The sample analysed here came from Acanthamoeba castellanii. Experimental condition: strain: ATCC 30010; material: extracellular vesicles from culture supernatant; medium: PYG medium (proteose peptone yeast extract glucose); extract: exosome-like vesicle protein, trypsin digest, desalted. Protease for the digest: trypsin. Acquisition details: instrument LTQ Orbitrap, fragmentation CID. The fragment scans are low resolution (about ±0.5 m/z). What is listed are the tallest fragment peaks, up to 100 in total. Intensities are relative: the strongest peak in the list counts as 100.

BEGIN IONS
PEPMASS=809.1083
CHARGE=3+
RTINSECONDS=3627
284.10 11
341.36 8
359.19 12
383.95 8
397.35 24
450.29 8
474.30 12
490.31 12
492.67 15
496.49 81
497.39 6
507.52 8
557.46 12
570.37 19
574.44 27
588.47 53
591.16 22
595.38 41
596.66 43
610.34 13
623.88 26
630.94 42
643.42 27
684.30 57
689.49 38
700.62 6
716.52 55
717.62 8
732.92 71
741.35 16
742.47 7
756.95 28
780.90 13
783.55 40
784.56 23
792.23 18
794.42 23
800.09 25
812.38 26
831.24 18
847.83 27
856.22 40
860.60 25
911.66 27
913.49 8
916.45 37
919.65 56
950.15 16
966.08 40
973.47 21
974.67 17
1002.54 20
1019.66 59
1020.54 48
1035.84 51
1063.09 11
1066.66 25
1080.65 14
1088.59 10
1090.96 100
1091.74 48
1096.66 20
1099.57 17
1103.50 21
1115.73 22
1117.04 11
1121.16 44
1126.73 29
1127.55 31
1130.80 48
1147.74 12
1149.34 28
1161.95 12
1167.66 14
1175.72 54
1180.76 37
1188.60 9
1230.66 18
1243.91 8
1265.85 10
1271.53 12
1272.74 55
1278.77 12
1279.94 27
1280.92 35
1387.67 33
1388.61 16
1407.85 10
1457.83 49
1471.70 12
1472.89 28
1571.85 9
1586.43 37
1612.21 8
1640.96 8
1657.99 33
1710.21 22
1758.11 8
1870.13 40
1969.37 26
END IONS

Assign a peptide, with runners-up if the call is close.
SPVLVVPTESGLVQGFVQNDLAR (prob. 99%)

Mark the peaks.
* 341.36 = y3-H2O
* 397.35 = b4
* 474.30 = y4
* 496.49 = b5
* 497.39 = b5+i
* 570.37 = y5-H2O
* 574.44 = y10²⁺
* 588.47 = y5
* 595.38 = b6
* 623.88 = y11²⁺
* 630.94 = b13-H2O²⁺
* 716.52 = y6
* 717.62 = y6+i
* 916.45 = y17²⁺
* 919.65 = b18²⁺
* 1002.54 = y9-NH3
* 1019.66 = y9
* 1020.54 = y9+i
* 1066.66 = b11
* 1090.96 = b21²⁺
* 1121.16 = y21²⁺
* 1147.74 = y10
* 1278.77 = b13
* 1710.21 = b17

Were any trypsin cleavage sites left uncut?
It has none.

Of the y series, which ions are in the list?
y4, y5, y6, y9, y10, y11, y17 and y21.

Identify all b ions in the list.
b4, b5, b6, b11, b13, b17, b18 and b21.

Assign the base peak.
m/z 1090.96, ion b21²⁺, the first 21 residues (SPVLVVPTESGLVQGFVQNDL), charge 2+.